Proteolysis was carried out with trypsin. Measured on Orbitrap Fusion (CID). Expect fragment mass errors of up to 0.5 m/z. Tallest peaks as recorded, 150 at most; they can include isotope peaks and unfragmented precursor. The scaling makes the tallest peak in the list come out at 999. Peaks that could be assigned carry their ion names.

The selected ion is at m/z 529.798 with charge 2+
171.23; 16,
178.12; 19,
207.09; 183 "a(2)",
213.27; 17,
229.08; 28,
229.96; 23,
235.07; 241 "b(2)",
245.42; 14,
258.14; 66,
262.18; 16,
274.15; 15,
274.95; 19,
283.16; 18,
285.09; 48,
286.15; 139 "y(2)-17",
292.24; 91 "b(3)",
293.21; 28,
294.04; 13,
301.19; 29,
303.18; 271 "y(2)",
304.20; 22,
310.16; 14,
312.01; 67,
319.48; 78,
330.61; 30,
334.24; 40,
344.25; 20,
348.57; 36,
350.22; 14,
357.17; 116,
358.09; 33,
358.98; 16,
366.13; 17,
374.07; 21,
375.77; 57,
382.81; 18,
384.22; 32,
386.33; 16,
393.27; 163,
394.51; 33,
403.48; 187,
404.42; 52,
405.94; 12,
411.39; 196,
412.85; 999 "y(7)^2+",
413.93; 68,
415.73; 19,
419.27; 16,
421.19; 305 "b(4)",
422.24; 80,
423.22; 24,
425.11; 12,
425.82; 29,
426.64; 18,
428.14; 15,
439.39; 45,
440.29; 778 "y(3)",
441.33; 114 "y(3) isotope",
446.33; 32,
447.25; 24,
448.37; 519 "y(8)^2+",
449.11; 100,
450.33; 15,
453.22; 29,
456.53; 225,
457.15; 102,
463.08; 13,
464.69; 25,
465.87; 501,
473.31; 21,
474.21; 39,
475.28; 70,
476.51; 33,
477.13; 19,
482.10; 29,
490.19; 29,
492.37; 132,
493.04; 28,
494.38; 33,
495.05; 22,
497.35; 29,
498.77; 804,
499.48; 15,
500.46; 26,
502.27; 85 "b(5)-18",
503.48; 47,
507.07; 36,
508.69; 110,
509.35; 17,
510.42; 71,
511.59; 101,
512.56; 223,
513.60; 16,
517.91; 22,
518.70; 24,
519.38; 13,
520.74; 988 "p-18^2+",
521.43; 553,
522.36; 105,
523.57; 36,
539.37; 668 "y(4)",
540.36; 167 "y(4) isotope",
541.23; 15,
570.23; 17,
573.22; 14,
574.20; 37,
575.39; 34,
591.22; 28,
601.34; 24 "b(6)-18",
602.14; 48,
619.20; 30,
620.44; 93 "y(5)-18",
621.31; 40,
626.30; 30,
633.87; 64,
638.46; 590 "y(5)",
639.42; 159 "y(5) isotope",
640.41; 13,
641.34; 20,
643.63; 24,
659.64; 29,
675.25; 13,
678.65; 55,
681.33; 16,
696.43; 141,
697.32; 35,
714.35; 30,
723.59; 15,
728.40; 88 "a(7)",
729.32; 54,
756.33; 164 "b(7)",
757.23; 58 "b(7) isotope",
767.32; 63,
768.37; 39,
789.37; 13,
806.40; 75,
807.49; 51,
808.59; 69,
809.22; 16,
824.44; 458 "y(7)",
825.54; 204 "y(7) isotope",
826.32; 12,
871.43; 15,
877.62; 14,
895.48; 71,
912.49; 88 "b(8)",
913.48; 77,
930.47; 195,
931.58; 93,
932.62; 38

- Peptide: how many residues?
  It contains 9 residues.

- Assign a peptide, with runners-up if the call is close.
  1. YAGEVVHRK (99%)

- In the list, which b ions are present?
  b2, b3, b4, b7 and b8.

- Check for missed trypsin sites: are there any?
  The enzyme failed to cut after R8, giving a count of 1.

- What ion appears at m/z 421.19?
  The identity of the m/z 421.19 peak is b(4): the first 4 residues (YAGE), charge 1+.

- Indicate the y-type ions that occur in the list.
  y2, y3, y4, y5, y7 and y8.